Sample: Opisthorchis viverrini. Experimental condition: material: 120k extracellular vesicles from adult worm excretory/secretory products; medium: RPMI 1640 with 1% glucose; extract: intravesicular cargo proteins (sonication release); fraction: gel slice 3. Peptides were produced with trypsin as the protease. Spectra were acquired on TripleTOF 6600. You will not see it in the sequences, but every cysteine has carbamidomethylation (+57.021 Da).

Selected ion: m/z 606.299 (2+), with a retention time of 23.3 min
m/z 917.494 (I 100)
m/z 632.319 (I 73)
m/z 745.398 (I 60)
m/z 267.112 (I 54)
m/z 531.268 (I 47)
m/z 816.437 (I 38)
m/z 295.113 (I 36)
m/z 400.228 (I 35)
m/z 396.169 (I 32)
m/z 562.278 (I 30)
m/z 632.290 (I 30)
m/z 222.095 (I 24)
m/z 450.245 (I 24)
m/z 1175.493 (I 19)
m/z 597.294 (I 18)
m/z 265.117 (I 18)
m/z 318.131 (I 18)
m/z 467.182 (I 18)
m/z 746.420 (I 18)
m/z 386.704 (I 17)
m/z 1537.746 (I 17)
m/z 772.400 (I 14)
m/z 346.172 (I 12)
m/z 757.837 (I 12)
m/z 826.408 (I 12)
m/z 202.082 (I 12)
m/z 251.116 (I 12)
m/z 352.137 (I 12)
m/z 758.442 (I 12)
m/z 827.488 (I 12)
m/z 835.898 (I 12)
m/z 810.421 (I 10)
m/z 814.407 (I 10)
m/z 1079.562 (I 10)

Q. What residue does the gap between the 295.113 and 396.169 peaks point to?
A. gap=101.056; residue=threonine (T); residue mass=101.048

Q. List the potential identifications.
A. {"MYTALTMPQR": "very high"}

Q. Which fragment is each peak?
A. 917.494 [y(8)], 632.319 [y(5)], 745.398 [y(6)], 267.112 [a(2)], 531.268 [y(4)], 816.437 [y(7)], 295.113 [b(2)], 400.228 [y(3)], 396.169 [b(3)], 562.278 [b(5)-H2O], 450.245 [y(8)-H2O 2+], 597.294 [parent-H2O 2+], 265.117 [int YT], 467.182 [b(4)]

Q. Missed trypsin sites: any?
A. No missed sites.

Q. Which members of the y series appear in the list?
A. y3, y4, y5, y6, y7 and y8.

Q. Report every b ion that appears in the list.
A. b2, b3 and b4.

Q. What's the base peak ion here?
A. Peak at m/z 917.494, assigned y(8): the last 8 residues (TALTMPQR), charge 1+.